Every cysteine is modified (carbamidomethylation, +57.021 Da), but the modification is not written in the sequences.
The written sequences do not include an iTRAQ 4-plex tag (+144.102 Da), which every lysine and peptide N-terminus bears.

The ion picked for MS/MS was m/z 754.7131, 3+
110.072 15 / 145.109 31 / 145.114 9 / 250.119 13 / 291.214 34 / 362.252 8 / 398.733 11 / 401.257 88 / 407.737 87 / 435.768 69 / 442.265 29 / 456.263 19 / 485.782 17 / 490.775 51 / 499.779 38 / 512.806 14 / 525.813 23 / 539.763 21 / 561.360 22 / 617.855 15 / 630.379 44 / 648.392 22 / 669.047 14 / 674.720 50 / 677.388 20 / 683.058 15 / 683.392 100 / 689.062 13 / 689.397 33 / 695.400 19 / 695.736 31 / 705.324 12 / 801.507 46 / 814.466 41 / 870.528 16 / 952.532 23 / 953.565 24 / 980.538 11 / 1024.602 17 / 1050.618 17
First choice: SGKSPS(ph)PSPTS(ph)PGSLRK [95%]
Formula: C82[13C]9H158N25[15N]3O34P2; Precursor error: -0.4 ppm; Protein's organism: Mus musculus; Residues whose order the peaks leave open: S1-K3, P5-S11, P12-R16
Annotation: 145.109 is intact tag, 291.214 is y1, 401.257 is y6 2+, 407.737 is b6-H3PO4 2+, 435.768 is y7-H3PO4 2+, 456.263 is b7-H3PO4 2+, 499.779 is b8-H3PO4 2+, 539.763 is b8-H2O 2+, 561.360 is b3, 630.379 is b4-H2O, 648.392 is b4, 801.507 is y6, 814.466 is b6-H3PO4, 870.528 is y7-H3PO4

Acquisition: Taxonomy: Mus musculus. Enzyme: trypsin. Which instrument? Q Exactive.